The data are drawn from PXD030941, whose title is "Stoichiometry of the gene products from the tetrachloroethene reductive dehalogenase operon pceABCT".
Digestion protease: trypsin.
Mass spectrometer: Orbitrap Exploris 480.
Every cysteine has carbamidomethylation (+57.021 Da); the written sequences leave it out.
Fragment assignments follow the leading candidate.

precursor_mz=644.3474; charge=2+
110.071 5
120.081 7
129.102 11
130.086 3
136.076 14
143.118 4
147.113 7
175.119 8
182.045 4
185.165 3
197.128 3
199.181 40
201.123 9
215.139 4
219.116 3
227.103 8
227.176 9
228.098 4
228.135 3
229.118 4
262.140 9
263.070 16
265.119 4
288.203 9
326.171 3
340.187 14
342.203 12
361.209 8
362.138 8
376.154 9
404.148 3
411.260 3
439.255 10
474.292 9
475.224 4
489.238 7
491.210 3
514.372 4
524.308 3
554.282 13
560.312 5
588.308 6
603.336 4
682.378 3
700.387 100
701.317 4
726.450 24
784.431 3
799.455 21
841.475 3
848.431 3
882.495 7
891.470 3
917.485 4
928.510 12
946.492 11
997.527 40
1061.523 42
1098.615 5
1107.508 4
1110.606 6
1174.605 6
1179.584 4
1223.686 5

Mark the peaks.
700.39 is y6; 1061.52 is y9; 199.18 is a2; 997.53 is y9-CH4SO; 799.46 is y7; 263.07 is internal DM(+15.99); 340.19 is internal PEI; 554.28 is internal PEIVD; 342.20 is b3; 946.49 is y8; 129.10 is y1-H2O; 439.26 is internal VPEI; 262.14 is y2; 474.29 is y4; 227.18 is b2; 201.12 is internal LD-CO; 376.15 is internal LDM(+15.99); 227.10 is internal PE; 361.21 is y3; 362.14 is internal DM(+15.99)V; 147.11 is y1; 489.24 is b4; 882.50 is y8-CH4SO; 1110.61 is y10-CH4SO; 1174.61 is y10; 588.31 is b5; 560.31 is a5; 475.22 is internal LDM(+15.99)V; 603.34 is y5; 229.12 is internal LD; 130.09 is y1-NH3; 524.31 is b5-CH4SO; 682.38 is y6-H2O; 326.17 is internal VPE; 197.13 is internal VP

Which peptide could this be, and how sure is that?
- LLDM(+15.99)VPEIVDK - secure, 99%

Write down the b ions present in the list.
b2, b3, b4 and b5.

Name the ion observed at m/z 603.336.
m/z 603.336 is y5: the last 5 residues (EIVDK), charge 1+.